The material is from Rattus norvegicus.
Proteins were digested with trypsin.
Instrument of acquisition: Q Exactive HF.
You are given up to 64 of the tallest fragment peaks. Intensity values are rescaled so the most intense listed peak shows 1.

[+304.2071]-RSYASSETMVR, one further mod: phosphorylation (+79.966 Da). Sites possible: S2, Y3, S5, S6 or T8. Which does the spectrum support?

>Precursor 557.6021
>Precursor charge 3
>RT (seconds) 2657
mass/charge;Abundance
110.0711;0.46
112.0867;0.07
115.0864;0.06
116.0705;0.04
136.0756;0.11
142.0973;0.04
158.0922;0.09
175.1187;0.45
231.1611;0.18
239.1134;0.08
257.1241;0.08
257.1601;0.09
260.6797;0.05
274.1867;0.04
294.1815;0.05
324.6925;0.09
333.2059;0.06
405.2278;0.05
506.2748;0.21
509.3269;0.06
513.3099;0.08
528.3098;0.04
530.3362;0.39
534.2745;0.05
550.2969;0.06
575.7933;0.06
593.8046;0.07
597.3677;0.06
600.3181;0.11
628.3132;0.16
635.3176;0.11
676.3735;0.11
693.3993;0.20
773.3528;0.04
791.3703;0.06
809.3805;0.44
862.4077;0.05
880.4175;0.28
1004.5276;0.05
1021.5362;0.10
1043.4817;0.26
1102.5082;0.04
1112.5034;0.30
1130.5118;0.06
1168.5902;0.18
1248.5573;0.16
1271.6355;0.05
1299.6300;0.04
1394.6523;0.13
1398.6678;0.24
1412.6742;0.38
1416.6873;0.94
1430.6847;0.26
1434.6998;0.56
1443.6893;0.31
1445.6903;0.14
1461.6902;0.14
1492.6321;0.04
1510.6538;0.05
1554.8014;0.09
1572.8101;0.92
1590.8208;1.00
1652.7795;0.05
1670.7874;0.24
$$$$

There is a fit between b2 at 628.3132 and y9 at 1043.4817 and S2, and none between b2 at 628.3132 and y9 at 1043.4817 and Y3. The ion evidence from y7 at 809.3805, y8 at 880.4175 and y9 at 1043.4817 matches a modified S2 and not a modification on S5. y7 at 809.3805, y8 at 880.4175 and y9 at 1043.4817 can be explained by S2 but not by S6. The modification is located at S2, i.e. [+304.2071]-RS[+79.9663]YASSETMVR.

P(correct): 99%
Peak assignments: 175.1187 y1, 809.3805 y7, 530.3362 b2-H3PO4, 1112.5034 y10-H3PO4, 880.4175 y8, 1043.4817 y9, 1670.7874 parent, 506.2748 y4, 693.3993 b3-H3PO4, 231.1611 b1^2, 1168.5902 b8-H3PO4, 1248.5573 b8-H2O, 628.3132 b2, 600.3181 a2, 136.0756 Imm-Y, 635.3176 y5, 257.1601 y2-NH3, 158.0922 y1-NH3, 112.0867 Imm-R-NH3, 791.3703 b3, 534.2745 b7-H3PO4^2, 862.4077 b4, 405.2278 y3, 274.1867 y2, 1299.6300 b9-H3PO4